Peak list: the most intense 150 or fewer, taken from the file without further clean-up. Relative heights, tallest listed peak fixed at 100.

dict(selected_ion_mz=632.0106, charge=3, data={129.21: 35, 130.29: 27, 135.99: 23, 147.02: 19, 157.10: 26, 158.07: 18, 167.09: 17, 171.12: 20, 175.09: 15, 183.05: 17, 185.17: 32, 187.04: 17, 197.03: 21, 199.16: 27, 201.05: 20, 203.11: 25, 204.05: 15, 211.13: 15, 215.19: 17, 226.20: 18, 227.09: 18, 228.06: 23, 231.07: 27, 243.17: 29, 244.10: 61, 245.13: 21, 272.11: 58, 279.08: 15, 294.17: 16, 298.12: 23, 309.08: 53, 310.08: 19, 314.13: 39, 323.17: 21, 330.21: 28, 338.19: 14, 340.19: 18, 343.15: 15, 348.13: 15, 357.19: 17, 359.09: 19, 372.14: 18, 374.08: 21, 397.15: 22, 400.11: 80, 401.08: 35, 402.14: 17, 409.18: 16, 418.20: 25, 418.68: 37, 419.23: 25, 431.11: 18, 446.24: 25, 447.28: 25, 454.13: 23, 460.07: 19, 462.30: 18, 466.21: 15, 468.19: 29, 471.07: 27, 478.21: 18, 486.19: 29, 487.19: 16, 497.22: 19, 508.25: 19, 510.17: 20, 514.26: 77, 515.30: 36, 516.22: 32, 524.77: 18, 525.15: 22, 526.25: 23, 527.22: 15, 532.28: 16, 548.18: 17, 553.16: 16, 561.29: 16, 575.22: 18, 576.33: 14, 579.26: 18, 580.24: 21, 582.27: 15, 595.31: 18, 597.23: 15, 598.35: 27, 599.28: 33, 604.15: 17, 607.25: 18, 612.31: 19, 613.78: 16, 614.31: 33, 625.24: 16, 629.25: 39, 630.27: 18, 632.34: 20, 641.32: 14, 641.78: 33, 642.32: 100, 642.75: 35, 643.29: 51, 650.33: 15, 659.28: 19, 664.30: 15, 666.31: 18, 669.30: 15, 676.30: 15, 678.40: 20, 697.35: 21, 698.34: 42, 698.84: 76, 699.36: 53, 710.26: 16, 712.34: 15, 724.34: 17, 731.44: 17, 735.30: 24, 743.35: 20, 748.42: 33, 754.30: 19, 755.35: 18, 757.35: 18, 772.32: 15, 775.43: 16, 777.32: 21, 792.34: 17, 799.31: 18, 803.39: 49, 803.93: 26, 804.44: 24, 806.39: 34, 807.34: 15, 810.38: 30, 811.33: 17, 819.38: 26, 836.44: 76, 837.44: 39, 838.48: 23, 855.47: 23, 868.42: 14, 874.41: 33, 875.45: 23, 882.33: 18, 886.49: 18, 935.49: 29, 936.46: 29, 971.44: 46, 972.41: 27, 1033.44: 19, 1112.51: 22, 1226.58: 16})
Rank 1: TPPTISVNLPAEVEIGEK
Certainty: high
Other contenders: nothing close
Molecular formula: C84H140N20O29; Calculated mass: 1893.0095 Da; Share of listed intensity explained: 12%; Cleavages seen: 11 of 17; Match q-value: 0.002; Measured neutral mass: 1893.010 Da; Order not fixed by the main ion series: T1-P2, P3-T4, V7-N8, E12-V13, I15-E17
Labelled peaks: 147.02 is y1+ | 171.12 is a2+ | 199.16 is b2+ | 397.15 is b4+ | 446.24 is y4+ | 462.30 is b9++ | 486.19 is y9++ | 510.17 is b5+ | 575.22 is y5+ | 597.23 is b6+ | 803.39 is y7+ | 810.38 is b8+ | 811.33 is b8+ iso1 | 874.41 is y8+ | 875.45 is y8+ iso1 | 971.44 is y9+ | 972.41 is y9+ iso1

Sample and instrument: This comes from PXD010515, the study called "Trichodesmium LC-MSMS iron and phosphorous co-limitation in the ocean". The analysed material came from Trichodesmium erythraeum IMS101. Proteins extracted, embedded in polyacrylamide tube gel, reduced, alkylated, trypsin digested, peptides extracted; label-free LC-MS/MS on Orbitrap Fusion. Sample conditions: strain: IMS101. The protease here was trypsin. Acquisition was done on Orbitrap Fusion. Expect fragment mass errors of up to 0.5 m/z.